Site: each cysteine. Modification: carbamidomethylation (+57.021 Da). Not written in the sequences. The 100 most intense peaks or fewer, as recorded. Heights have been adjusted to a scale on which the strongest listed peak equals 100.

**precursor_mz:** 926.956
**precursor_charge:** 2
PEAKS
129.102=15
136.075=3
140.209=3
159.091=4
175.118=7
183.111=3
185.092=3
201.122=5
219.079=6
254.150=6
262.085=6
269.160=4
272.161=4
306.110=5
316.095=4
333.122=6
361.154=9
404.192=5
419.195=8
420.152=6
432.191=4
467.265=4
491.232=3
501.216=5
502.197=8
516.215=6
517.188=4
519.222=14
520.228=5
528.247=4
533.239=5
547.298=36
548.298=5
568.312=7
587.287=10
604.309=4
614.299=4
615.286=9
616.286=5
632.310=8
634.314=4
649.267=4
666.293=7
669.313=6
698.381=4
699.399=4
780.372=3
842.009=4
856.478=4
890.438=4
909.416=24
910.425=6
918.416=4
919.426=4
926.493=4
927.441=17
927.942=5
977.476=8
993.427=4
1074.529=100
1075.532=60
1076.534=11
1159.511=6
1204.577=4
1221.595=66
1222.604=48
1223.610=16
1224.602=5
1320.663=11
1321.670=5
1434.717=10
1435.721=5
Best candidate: ISAM(ox)NVFPSNTQPFQR (99%)
PTMs: oxidation on M4
Theoretical neutral mass: 1851.8938 Da
Intensity explained: 72%
Cleavages seen: 10 of 15
Protein: WD repeat and FYVE domain-containing protein 3 (WDFY3, Q8IZQ1)
Position in protein: 731-746
Organism: Homo sapiens
Residues the ladder does not order: I1-S2, N10-Q12, P13-Q15
Ion assignments:
| m/z | ion |
|---|---|
| 1074.529 | y9 |
| 1221.595 | y10 |
| 1075.532 | y9 M+1 |
| 1222.604 | y10 M+1 |
| 547.298 | y4 |
| 1223.610 | y10 M+2 |
| 1076.534 | y9 M+2 |
| 1320.663 | y11 |
| 1434.717 | y12 |
| 361.154 | M(ox)NV internal |
| 615.286 | b6-NH3 |
| 632.310 | b6 |
| 977.476 | y8 |
| 419.195 | b4 |
| 175.118 | y1 |
| 568.312 | b6-CH4SO |
| 516.215 | b5-NH3 |
| 420.152 | SAM(ox)N internal |
| 219.079 | AM(ox) internal |
| 333.122 | AM(ox)N internal |
| 254.150 | b3-H2O |
| 262.085 | M(ox)N internal |
| 548.298 | y4 M+1 |
| 306.110 | SAM(ox) internal |
| 1224.602 | y10 M+3 |
| 533.239 | b5 |
| 1435.721 | y12 M+1 |
| 1321.670 | y11 M+1 |
| 616.286 | b6-NH3 M+1 |
| 201.122 | b2 |
| 890.438 | y7 |
| 1204.577 | y10-NH3 |
| 272.161 | b3 |
| 432.191 | AM(ox)NV internal |
| 614.299 | b6-H2O |
| 604.309 | a6 |
| 528.247 | PSNTQ internal |
| 183.111 | b2-H2O |
| 185.092 | PS internal |

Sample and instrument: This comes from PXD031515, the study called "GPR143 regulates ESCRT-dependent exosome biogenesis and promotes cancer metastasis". Sampled organism(s): Homo sapiens. Spectrometer: Q Exactive.